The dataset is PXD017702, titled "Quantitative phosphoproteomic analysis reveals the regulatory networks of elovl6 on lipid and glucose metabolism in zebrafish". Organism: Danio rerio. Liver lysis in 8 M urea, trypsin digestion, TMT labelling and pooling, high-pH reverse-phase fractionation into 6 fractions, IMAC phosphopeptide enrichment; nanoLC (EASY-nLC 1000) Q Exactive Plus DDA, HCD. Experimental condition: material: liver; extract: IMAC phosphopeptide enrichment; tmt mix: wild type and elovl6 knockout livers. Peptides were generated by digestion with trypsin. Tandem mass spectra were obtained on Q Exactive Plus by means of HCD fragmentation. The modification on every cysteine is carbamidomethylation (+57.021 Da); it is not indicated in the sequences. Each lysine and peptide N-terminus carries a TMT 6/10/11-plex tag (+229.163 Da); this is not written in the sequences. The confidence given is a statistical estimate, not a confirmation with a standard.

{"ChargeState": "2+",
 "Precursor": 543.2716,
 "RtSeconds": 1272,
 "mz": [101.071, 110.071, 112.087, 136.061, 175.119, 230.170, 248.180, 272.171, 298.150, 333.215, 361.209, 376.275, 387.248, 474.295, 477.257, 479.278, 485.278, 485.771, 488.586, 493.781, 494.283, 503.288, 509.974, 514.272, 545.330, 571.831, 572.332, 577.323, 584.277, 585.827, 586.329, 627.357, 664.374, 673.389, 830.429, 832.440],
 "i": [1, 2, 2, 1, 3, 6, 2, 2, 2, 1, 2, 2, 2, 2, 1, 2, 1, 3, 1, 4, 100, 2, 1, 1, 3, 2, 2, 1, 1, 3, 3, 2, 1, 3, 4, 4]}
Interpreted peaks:
  175.12 y1 +R
  361.21 b1 +M
  474.30 b2 +L
  545.33 b3 +A
  673.39 b4 +Q
  514.27 y5-H3PO4
  627.36 y6-H3PO4
  333.22 a1
  494.28 prec-H3PO4(2+)
  101.07 imm(Q)
  112.09 imm(R-NH3)
  230.17 cleaved tag
Top candidate: MLAQAS[Phospho]R
Estimated confidence: 98%
Modified residues: phosphorylation on S6
Explained intensity: 71%
Backbone bonds with an ion: 5 of 6
From protein: Inhibitor of Bruton tyrosine kinase (ibtk, A0AA52Z2H7)
Location: 1160-1166
Residues whose order the peaks leave open: A5-S6